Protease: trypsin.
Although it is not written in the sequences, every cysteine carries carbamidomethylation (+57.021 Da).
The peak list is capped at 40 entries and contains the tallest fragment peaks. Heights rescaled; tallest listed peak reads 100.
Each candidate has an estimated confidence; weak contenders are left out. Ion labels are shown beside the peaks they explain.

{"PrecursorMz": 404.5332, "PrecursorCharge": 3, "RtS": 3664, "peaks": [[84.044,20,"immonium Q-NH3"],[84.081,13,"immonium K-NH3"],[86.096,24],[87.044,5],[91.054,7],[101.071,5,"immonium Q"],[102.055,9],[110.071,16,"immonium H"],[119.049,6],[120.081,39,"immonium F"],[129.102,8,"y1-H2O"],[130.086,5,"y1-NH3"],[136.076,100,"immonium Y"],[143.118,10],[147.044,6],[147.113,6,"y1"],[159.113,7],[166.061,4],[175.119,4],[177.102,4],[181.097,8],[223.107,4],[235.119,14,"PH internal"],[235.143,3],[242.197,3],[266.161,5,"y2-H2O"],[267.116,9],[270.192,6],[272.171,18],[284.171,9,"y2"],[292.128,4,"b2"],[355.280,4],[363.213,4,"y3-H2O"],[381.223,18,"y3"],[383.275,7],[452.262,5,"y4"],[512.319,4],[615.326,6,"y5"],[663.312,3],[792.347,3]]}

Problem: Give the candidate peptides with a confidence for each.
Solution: YQTGFYAPHK
Probability correct: 99%
Runners-up: none in contention

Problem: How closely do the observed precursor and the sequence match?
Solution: Referenced to the computed m/z of 404.5330, the error is +0.5 ppm.